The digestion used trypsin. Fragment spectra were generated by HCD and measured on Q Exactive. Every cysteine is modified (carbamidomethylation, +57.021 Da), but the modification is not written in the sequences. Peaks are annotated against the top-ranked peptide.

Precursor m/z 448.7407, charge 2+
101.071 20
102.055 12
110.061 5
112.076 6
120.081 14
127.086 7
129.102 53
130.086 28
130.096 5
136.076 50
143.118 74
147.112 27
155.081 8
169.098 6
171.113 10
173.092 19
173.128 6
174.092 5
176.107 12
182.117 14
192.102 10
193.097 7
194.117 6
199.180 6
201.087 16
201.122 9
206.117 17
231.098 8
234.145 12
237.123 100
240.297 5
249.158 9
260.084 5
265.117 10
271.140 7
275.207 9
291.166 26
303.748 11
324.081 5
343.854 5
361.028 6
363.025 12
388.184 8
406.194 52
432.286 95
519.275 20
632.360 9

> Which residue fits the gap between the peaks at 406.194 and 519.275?
The interval measures 113.081 and matches leucine or isoleucine (L/I), residue mass 113.084.

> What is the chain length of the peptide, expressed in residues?
8 residues long.

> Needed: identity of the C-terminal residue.
Lysine (K)

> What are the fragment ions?
ion	m/z
y1	147.112
y2	234.145
y3	291.166
y4	406.194
y5	519.275
y6	632.360
b2	265.117
y1-H2O	129.102
y1-NH3	130.086
y4-H2O	388.184
a2	237.123
Imm-Y	136.076

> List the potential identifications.
TYILN[Deamidated]GSK (prob. 99%)